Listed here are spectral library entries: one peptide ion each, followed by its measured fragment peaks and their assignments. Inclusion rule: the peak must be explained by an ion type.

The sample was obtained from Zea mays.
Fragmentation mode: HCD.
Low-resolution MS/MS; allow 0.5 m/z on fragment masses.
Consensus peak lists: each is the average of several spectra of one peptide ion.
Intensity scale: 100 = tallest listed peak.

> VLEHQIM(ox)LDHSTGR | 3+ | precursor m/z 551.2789
(175.09 25) (y_1)
(185.17 96) (a_2)
(213.16 31) (b_2)
(279.31 37) (y_5^2)
(333.26 25) (y_3)
(393.57 12) (y_7^2)
(420.32 89) (y_4)
(437.62 56) (y_11^3)
(451.38 13) (a_4)
(466.71 18) (y_8^2)
(479.27 17) (b_4)
(518.52 44) (y_13^3)
(523.34 15) (y_9^2)
(545.48 22) (p-H2O^3)
(557.35 100) (y_5)
(558.34 21) (y_5 13C)
(587.41 23) (y_10^2)
(655.92 53) (y_11^2)
(672.43 42) (y_6)
(720.58 45) (y_12^2 or b_6)
(776.87 14) (y_13^2)
(785.48 33) (y_7)
(867.54 11) (b_7)
(932.51 18) (y_8)
(1045.51 17) (y_9)
Certainty: firm

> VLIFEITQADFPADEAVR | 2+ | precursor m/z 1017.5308
(175.19 16) (y_1)
(185.21 20) (a_2)
(213.23 43) (b_2)
(274.25 6) (y_2)
(326.33 26) (b_3)
(345.30 17) (y_3)
(445.38 6) (a_4)
(455.36 8) (b_4-H2O)
(473.36 13) (b_4)
(474.34 48) (y_4)
(475.35 15) (y_4 13C)
(571.37 5) (y_5-H2O)
(572.37 6) (y_5-NH3)
(574.50 12) (a_5)
(589.44 8) (y_5)
(602.46 29) (b_5)
(603.48 9) (b_5 13C)
(715.53 10) (b_6)
(716.54 5) (b_6 13C)
(757.51 77) (y_7)
(758.50 26) (y_7 13C)
(798.60 5) (b_7-H2O)
(816.63 5) (b_7)
(886.56 5) (y_8-H2O)
(887.60 5) (y_8-NH3)
(904.50 100) (y_8)
(905.56 47) (y_8 13C)
(1019.56 59) (y_9)
(1020.54 30) (y_9 13C)
(1090.60 68) (y_10)
(1091.58 38) (y_10 13C)
(1200.61 6) (y_11-H2O)
(1201.66 18) (y_11-NH3)
(1202.65 10) (y_11-NH3 13C)
(1218.62 32) (y_11)
(1219.68 20) (y_11 13C)
(1302.68 5) (y_12-NH3)
(1319.71 85) (y_12)
(1320.72 54) (y_12 13C)
(1432.80 30) (y_13)
(1433.80 21) (y_13 13C)
(1561.85 15) (y_14)
(1562.80 11) (y_14 13C)
(1708.87 10) (y_15)
(1709.93 10) (y_15 13C)
Certainty: firm